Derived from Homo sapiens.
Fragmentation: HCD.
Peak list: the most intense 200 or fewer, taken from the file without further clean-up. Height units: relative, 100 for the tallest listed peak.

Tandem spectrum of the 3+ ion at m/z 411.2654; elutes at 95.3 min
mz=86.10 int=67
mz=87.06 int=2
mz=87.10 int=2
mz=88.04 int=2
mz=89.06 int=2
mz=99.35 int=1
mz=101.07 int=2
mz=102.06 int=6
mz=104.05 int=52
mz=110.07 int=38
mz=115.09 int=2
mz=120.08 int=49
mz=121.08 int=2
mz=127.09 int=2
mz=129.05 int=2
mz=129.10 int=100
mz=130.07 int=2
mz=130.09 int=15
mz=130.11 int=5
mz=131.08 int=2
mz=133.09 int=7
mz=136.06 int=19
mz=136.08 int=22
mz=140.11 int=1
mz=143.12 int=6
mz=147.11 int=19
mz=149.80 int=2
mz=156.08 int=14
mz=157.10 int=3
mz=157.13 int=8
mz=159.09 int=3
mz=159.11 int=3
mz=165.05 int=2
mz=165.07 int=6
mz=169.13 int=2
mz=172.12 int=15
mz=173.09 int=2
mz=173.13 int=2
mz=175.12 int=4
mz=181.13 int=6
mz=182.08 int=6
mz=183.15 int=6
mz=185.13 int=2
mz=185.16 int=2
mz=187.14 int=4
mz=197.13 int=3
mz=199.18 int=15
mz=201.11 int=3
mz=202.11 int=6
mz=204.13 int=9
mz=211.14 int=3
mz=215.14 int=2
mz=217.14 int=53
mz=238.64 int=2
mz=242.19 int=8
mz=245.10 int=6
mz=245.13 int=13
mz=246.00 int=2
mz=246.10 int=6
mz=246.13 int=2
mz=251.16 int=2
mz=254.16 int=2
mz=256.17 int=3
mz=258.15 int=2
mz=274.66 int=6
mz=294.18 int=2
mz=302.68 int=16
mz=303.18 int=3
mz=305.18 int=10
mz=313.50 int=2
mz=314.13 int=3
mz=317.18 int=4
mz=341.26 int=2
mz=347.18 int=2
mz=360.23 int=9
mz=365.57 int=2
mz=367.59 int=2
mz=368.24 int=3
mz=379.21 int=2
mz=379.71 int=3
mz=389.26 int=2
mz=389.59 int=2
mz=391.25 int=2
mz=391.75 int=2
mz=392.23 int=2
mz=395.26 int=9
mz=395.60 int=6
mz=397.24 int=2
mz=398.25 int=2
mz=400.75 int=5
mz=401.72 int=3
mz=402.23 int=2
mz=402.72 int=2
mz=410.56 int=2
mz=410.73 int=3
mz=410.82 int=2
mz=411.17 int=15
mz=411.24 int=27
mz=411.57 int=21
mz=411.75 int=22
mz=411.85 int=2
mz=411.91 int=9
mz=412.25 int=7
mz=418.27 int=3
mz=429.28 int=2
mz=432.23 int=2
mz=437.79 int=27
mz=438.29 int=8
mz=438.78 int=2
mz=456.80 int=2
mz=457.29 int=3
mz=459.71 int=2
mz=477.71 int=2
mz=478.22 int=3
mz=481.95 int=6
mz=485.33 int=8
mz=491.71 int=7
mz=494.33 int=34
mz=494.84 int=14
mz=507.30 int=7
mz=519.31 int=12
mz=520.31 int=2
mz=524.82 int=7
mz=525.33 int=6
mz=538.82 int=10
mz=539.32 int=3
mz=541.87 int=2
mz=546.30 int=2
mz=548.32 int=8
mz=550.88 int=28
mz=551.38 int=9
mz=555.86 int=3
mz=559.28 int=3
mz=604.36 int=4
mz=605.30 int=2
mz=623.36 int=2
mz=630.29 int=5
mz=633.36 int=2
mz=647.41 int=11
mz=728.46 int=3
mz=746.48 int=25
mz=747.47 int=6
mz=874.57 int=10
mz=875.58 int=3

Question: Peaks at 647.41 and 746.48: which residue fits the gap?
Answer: Difference 99.07, in line with valine (V) (residue mass 99.07).

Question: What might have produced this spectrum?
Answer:
1. MLIKVKTLTGK (0.99)

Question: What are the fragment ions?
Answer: y1 at 147.11; y2 at 204.13; y3 at 305.18; y4 at 418.27; y5 at 519.31; y6 at 647.41; y7 at 746.48; y8 at 874.57; y8^2+ at 437.79; y9^2+ at 494.33; y10^2+ at 550.88; y10^3+ at 367.59; b2 at 245.13; y1-H2O at 129.10; y1-NH3 at 130.09; y5-H2O^2+ at 251.16; y7-H2O at 728.46; y8-NH3^2+ at 429.28; y9-H2O^2+ at 485.33; y10-H2O^2+ at 541.87; a2 at 217.14; TL-CO internal at 187.14; TL-H2O internal at 197.13; TL internal at 215.14; IK internal at 242.19; IKV internal at 341.26; imm(L/I) at 86.10; imm(M) at 104.05; imm(L/I) isotope at 87.10; y1-H2O isotope at 130.11; b2 isotope at 246.13; y8^2+ isotope at 438.29; y9^2+ isotope at 494.84; y10^2+ isotope at 551.38